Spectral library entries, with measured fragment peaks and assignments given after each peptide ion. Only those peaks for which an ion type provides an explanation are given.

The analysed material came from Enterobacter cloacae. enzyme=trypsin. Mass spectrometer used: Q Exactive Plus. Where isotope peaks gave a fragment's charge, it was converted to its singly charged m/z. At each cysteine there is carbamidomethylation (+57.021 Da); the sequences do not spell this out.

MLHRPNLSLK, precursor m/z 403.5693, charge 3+
[964.570] 100 "y8"
[86.097] 56 "imm L/I"
[217.137] 51 "a2"
[1077.657] 46 "y9"
[104.053] 43 "imm M"
[129.103] 36 "y1-H2O"
[84.082] 36 "imm K-NH3"
[147.113] 35 "y1"
[130.087] 29 "y1-NH3"
[110.072] 16 "imm H"
[260.197] 10 "y2"
[827.512] 9 "y7"
[931.490] 9 "b8-H2O"
[671.413] 8 "y6"
[949.508] 8 "b8"
[347.229] 6 "y3"
Assignment confidence: firm, 99%